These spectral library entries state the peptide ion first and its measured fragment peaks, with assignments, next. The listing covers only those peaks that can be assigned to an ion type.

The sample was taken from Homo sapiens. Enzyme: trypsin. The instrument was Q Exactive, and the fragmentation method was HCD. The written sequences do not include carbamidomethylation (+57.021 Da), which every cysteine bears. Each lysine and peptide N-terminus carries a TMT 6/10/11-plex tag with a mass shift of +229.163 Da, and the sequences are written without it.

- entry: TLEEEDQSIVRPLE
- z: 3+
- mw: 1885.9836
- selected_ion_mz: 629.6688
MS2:
moz: 230.170 | height: 999 | id: intact tag / moz: 331.218 | height: 367 | id: b1
moz: 358.197 | height: 313 | id: y3 / moz: 444.302 | height: 607 | id: b2
moz: 497.272 | height: 121 | id: y4-NH3 / moz: 514.299 | height: 345 | id: y4
moz: 545.350 | height: 122 | id: a3 / moz: 573.344 | height: 947 | id: b3
moz: 613.367 | height: 770 | id: y5 / moz: 674.394 | height: 186 | id: a4
moz: 702.388 | height: 678 | id: b4 / moz: 726.450 | height: 413 | id: y6
moz: 803.433 | height: 111 | id: a5 / moz: 813.483 | height: 726 | id: y7
moz: 831.430 | height: 329 | id: b5 / moz: 924.515 | height: 144 | id: y8-NH3
moz: 941.545 | height: 118 | id: y8 / moz: 946.457 | height: 423 | id: b6
moz: 1143.537 | height: 145 | id: b8-H2O
Conf.: near certain, 99%

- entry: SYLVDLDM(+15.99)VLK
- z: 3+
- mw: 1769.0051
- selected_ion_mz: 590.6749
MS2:
moz: 136.076 | height: 23 | id: Imm-Y / moz: 201.124 | height: 159 | id: internal DL-CO
moz: 215.103 | height: 56 | id: internal VD / moz: 229.118 | height: 122 | id: internal DL
moz: 230.170 | height: 390 | id: intact tag / moz: 263.070 | height: 186 | id: internal DM(+15.99)
moz: 289.207 | height: 39 | id: a1 / moz: 317.202 | height: 125 | id: b1
moz: 344.146 | height: 87 | id: internal DLD / moz: 359.250 | height: 23 | id: y1-NH3
moz: 376.154 | height: 45 | id: internal LDM(+15.99) / moz: 376.276 | height: 799 | id: y1
moz: 452.270 | height: 65 | id: a2 / moz: 480.267 | height: 355 | id: b2
moz: 489.361 | height: 999 | id: y2 / moz: 565.356 | height: 115 | id: a3
moz: 569.345 | height: 22 | id: prec-CH4SO^3 / moz: 588.429 | height: 245 | id: y3
moz: 593.351 | height: 655 | id: b3 / moz: 664.424 | height: 51 | id: a4
moz: 671.468 | height: 64 | id: y4-CH4SO / moz: 692.420 | height: 300 | id: b4
moz: 735.462 | height: 44 | id: y4 / moz: 786.495 | height: 49 | id: y5-CH4SO
moz: 807.446 | height: 842 | id: b5 / moz: 920.530 | height: 41 | id: b6
moz: 1017.547 | height: 23 | id: b7-H2O / moz: 1035.558 | height: 247 | id: b7
moz: 1118.594 | height: 22 | id: b8-CH4SO
Conf.: near certain, 99%

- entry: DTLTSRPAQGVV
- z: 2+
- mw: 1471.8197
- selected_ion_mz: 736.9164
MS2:
moz: 230.170 | height: 781 | id: intact tag / moz: 285.156 | height: 138 | id: internal QGV
moz: 297.156 | height: 309 | id: internal PAQ / moz: 345.197 | height: 744 | id: b1
moz: 354.177 | height: 200 | id: internal PAQG / moz: 418.248 | height: 195 | id: a2
moz: 446.245 | height: 423 | id: b2 / moz: 452.257 | height: 249 | id: b6^2
moz: 453.246 | height: 200 | id: internal PAQGV / moz: 531.332 | height: 182 | id: a3
moz: 536.304 | height: 128 | id: b8^2 / moz: 559.328 | height: 456 | id: b3
moz: 570.324 | height: 343 | id: y6 / moz: 600.332 | height: 139 | id: b9^2
moz: 620.330 | height: 166 | id: b10-NH3^2 / moz: 628.843 | height: 504 | id: b10^2
moz: 642.366 | height: 144 | id: b4-H2O / moz: 660.376 | height: 475 | id: b4
moz: 678.378 | height: 162 | id: b11^2 / moz: 678.877 | height: 181 | id: b11^2 isotope
moz: 727.911 | height: 238 | id: prec-H2O^2 / moz: 886.482 | height: 800 | id: b6-NH3
moz: 914.509 | height: 299 | id: y9 / moz: 1027.589 | height: 217 | id: y10
moz: 1054.576 | height: 221 | id: b8-NH3 / moz: 1128.639 | height: 999 | id: y11
Conf.: near certain, 99%

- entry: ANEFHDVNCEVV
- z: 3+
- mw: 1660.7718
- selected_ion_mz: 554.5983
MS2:
moz: 120.081 | height: 56 | id: Imm-F / moz: 133.043 | height: 51 | id: Imm-C(cam)
moz: 187.107 | height: 30 | id: internal DV-CO / moz: 215.103 | height: 13 | id: internal DV
moz: 217.155 | height: 45 | id: y2 / moz: 230.170 | height: 173 | id: intact tag
moz: 253.093 | height: 76 | id: internal HD / moz: 273.212 | height: 12 | id: a1
moz: 285.134 | height: 12 | id: internal FH / moz: 290.081 | height: 21 | id: internal CE
moz: 301.207 | height: 23 | id: b1 / moz: 329.145 | height: 12 | id: internal DVN
moz: 400.162 | height: 33 | id: internal FHD / moz: 414.713 | height: 153 | id: b5^2
moz: 415.250 | height: 50 | id: b2 / moz: 463.222 | height: 48 | id: b6-H2O^2
moz: 463.718 | height: 31 | id: b6-NH3^2 / moz: 472.227 | height: 999 | id: b6^2
moz: 516.295 | height: 45 | id: a3 / moz: 521.761 | height: 179 | id: b7^2
moz: 544.292 | height: 266 | id: b3 / moz: 569.777 | height: 26 | id: b8-H2O^2
moz: 578.782 | height: 190 | id: b8^2 / moz: 658.795 | height: 38 | id: b9^2
moz: 663.366 | height: 54 | id: a4 / moz: 691.360 | height: 310 | id: b4
moz: 800.424 | height: 25 | id: a5 / moz: 828.420 | height: 49 | id: b5
moz: 943.446 | height: 65 | id: b6
Conf.: near certain, 99%

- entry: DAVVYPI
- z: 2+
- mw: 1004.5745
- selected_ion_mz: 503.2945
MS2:
moz: 136.076 | height: 256 | id: Imm-Y / moz: 229.155 | height: 728 | id: y2
moz: 230.170 | height: 87 | id: intact tag / moz: 233.129 | height: 22 | id: internal YP-CO
moz: 261.124 | height: 17 | id: internal YP / moz: 345.197 | height: 201 | id: b1
moz: 388.239 | height: 128 | id: a2 / moz: 416.234 | height: 491 | id: b2
moz: 487.308 | height: 242 | id: a3 / moz: 515.303 | height: 999 | id: b3
moz: 586.376 | height: 111 | id: a4 / moz: 614.371 | height: 549 | id: b4
moz: 749.439 | height: 54 | id: a5 / moz: 777.435 | height: 70 | id: b5
Conf.: very likely, 90%

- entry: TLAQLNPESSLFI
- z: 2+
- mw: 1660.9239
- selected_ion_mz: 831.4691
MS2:
moz: 120.081 | height: 211 | id: Imm-F / moz: 173.128 | height: 24 | id: internal SL-CO
moz: 199.108 | height: 144 | id: internal PE-CO / moz: 201.123 | height: 33 | id: internal SL
moz: 212.103 | height: 41 | id: internal NP / moz: 227.103 | height: 284 | id: internal PE
moz: 228.134 | height: 58 | id: internal LN / moz: 230.170 | height: 117 | id: intact tag
moz: 279.170 | height: 81 | id: y2 / moz: 296.124 | height: 152 | id: internal PES-H2O
moz: 314.135 | height: 92 | id: internal PES / moz: 331.218 | height: 90 | id: b1
moz: 341.146 | height: 29 | id: internal NPE / moz: 416.306 | height: 23 | id: a2
moz: 444.302 | height: 143 | id: b2 / moz: 515.339 | height: 286 | id: b3
moz: 615.403 | height: 68 | id: a4 / moz: 643.398 | height: 681 | id: b4
moz: 728.487 | height: 63 | id: a5 / moz: 756.482 | height: 434 | id: b5
moz: 842.531 | height: 91 | id: a6 / moz: 853.501 | height: 33 | id: b6-NH3
moz: 870.525 | height: 999 | id: b6 / moz: 1096.619 | height: 37 | id: b8
moz: 1252.672 | height: 44 | id: b10-H2O
Conf.: near certain, 99%